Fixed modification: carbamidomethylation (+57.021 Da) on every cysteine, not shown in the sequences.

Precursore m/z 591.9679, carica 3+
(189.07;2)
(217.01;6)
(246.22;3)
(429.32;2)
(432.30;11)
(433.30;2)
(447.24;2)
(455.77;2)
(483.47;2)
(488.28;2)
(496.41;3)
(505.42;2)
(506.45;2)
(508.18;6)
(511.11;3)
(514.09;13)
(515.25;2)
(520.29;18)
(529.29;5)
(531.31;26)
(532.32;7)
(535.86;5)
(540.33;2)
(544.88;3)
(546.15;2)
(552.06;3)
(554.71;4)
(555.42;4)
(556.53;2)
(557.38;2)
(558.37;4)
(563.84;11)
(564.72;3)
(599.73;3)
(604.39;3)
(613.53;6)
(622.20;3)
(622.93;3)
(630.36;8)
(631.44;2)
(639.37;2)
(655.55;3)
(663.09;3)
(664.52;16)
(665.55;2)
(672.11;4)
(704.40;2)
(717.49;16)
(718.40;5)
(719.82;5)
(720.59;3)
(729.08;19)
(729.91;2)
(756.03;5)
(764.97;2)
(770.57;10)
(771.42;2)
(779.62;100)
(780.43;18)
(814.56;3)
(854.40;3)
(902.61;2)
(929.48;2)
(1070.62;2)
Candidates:
- SETEEKPAGGASVVGEVK (confidence 0.99)
PTMs: none
Molecular formula: C74H124N20O30
Precursor error: +1.5 ppm
Explained intensity: 71%
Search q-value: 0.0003
From protein: Dihydrolipoyl dehydrogenase (pdhD, Q600F1)
Organism: Mesomycoplasma hyopneumoniae
Ion assignments:
m/z 189.07: a2
m/z 217.01: b2
m/z 246.22: y2
m/z 432.30: y4
m/z 433.30: y4 M+1
m/z 447.24: b4
m/z 514.09: y16-H2O+++ or y5-NH3
m/z 520.29: b11-H2O++ or y16+++
m/z 529.29: b11++
m/z 531.31: y5
m/z 532.32: y5 M+1
m/z 535.86: y12++
m/z 563.84: b12-H2O++
m/z 630.36: y6
m/z 631.44: y6 M+1
m/z 664.52: y14++
m/z 704.40: b6
m/z 717.49: y7
m/z 718.40: y7 M+1
m/z 729.08: y15++
m/z 764.97: b16++
m/z 770.57: y16-H2O++ or y8-H2O
m/z 779.62: y16++
m/z 814.56: b17++
m/z 854.40: b8-H2O
m/z 902.61: y10
m/z 929.48: b9
m/z 1070.62: y12

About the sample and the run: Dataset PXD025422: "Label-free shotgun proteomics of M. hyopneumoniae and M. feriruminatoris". The study covers Mesomycoplasma hyopneumoniae 232 and Mycoplasma feriruminatoris. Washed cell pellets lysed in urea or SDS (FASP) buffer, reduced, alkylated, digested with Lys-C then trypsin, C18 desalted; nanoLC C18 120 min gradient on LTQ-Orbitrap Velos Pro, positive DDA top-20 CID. The sample: strain: 232; material: cells; medium: Hayflick medium without glucose with 0.5% sodium pyruvate; time: 48 h growth. Protease for the digest: trypsin. Data were collected with CID fragmentation on LTQ Orbitrap Velos. The fragment scans are low resolution (about ±0.5 m/z).